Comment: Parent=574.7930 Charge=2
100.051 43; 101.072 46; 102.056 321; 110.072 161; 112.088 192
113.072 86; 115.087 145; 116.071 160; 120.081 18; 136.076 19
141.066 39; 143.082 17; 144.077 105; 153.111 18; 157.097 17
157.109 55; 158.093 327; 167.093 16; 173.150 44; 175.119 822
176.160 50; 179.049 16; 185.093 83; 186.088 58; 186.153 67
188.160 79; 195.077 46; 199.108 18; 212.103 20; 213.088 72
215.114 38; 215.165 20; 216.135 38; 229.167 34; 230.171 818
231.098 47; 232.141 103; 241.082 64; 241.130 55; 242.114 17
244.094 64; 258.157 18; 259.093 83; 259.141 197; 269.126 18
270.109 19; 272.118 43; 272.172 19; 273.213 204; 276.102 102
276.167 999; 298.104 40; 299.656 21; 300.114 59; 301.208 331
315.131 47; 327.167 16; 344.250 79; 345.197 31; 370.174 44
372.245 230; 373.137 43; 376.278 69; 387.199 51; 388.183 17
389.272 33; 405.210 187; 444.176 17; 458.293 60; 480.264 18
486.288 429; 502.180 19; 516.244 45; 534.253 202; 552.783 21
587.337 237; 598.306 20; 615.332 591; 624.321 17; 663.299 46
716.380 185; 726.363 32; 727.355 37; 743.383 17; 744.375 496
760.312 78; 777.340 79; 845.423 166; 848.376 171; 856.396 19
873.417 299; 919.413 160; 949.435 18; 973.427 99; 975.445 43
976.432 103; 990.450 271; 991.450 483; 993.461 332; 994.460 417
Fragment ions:
102.06  E immonium
112.09  R-NH3 immonium
157.11  y1-H2O+
158.09  y1-NH3+
175.12  y1+
186.09  AN internal
213.09  ET-H2O internal
230.17  intact tag
231.10  ET internal
241.08  EE-H2O internal
244.09  NE internal
258.16  y2-H2O+
259.09  EE internal
259.14  y2-NH3+
273.21  a1+
276.17  y2+
301.21  b1+
315.13  ANE internal
344.25  a2+
372.25  b2+
373.14  NEE internal
387.20  y3-H2O+
388.18  y3-NH3+
405.21  y3+
444.18  ANEE internal
458.29  a3+
486.29  b3+
502.18  NEEE internal
516.24  y4-H2O+
534.25  y4+
587.34  a4+
598.31  b4-NH3+
615.33  b4+
663.30  y5+
716.38  a5+
726.36  b5-H2O+
744.38  b5+
760.31  y6-NH3+
777.34  y6+
845.42  a6+
848.38  y7+
856.40  b6-NH3+
873.42  b6+
Best candidate: [+229.1629]-AANEEETR
ID confidence: 0.99
Other candidates: none in contention
Modifications: a TMT 6/10/11-plex tag on the N-terminus
Elemental formula: C43[13C]4H78N13[15N]O19
Precursor mass error: +3.7 ppm
Backbone bonds with an ion: 7 of 7
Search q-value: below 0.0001
From protein: Protein diaphanous homolog 2 (Diaph2, O70566)
Species: Mus musculus
Precursor neutral mass: 1147.571 Da
Order not fixed by the main ion series: none

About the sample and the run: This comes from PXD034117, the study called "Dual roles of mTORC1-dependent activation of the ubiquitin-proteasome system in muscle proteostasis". The biological material was derived from Mus musculus. Proteins were cut into peptides with trypsin. Mass spectrometer: Q Exactive HF.